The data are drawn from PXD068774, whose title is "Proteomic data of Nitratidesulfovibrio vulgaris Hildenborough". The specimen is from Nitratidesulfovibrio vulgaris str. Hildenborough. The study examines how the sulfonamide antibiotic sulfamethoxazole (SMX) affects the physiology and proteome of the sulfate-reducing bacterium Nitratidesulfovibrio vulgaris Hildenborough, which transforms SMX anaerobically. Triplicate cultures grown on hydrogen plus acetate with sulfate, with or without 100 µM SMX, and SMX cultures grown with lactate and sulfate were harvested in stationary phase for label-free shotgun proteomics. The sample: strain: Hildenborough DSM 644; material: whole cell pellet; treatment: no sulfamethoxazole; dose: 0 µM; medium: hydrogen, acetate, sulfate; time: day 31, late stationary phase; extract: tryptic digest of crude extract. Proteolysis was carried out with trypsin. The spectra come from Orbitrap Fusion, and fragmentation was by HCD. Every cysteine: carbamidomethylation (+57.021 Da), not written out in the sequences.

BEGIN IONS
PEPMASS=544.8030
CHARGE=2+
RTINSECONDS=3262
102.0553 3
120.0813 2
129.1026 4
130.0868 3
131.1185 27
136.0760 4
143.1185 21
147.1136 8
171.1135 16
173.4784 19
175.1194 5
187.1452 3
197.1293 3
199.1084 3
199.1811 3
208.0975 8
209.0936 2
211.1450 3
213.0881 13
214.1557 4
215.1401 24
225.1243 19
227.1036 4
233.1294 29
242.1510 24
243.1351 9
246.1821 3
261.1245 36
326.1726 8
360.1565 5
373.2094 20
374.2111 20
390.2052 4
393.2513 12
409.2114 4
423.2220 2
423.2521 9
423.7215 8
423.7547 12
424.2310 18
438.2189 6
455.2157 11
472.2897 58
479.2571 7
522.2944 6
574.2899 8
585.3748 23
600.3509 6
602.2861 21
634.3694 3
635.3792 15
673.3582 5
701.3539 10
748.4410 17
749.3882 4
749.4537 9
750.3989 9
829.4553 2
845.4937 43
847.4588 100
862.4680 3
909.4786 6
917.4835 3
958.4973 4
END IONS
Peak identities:
- 147.11: y1
- 246.18: y2
- 393.25: y3
- 522.29: y4
- 635.38: y5
- 750.40: y6
- 847.46: y7
- 424.23: y7²⁺
- 242.15: b2
- 129.10: y1-H2O
- 130.09: y1-NH3
- 829.46: y7-H2O
- 958.50: y8-NH3
- 479.26: y8-H2O²⁺
- 225.12: b2-NH3
- 214.16: a2
- 326.17: internal-PDL
- 390.21: internal-LEF
- 455.22: internal-PDLE
- 602.29: internal-PDLEF
- 701.35: internal-PDLEFV
- 102.06: imm E
- 120.08: imm F
Proposed peptide: IQPDLEFVK [firm, 99%]
Formula: C51H81N11O15; Precursor mass error: +0.1 ppm; Intensity explained: 37%; Backbone bonds with an ion: 7 of 8; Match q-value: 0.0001; Source protein: Heterodisulfide reductase, transmembrane subunit, putative (DVU_0850, Q72DS9)
Likely interfering peptide: LEPYLPISR/2 at m/z 544.31, with y1 175.12, b2 243.14, y4 472.29, y5 585.37, y6 748.44, y7 845.49